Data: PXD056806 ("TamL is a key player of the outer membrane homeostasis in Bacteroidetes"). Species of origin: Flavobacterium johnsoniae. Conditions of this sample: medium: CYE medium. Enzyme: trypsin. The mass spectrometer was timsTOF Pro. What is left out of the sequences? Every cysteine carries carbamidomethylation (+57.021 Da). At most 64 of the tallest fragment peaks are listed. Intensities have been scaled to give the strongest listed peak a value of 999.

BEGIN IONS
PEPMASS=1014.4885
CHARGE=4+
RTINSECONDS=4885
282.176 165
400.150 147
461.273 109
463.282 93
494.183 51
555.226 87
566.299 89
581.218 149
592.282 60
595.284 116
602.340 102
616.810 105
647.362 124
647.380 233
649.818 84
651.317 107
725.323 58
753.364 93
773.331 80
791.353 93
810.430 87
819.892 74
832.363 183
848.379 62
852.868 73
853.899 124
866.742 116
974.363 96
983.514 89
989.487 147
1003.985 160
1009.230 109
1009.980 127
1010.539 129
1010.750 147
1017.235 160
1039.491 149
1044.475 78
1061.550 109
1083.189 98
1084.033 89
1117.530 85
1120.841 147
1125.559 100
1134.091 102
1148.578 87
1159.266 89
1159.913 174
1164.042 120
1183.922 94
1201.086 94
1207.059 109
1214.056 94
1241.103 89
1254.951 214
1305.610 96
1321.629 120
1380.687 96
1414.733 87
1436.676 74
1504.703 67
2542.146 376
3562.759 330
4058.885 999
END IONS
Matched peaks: y21 (2542.146), y6 (647.380), b6 (581.218), p-H2O 4+ (1009.980), y4 (461.273), b21 2+ (1061.550), y20 2+ (1214.056), b8 (791.353), y7 (810.430), b15 (1414.733), b12 (1117.530), b8-H2O (773.331), y14-NH3 2+ (819.892), b27 2+ (1436.676), b9 (848.379), y10 2+ (592.282), b5 (494.183)
What it could be:
1) GGYSESPLGTPALALVDTYTKYDPFNNNQMYSVNSIK: 0.90
Modifications: none
Calculated mass: 4053.9306 Da
Mass error: -1.4 ppm
Source protein: SusC-like TonB-dependent receptor (Fjoh_0403, A5FMY7)
Taxon: Flavobacterium johnsoniae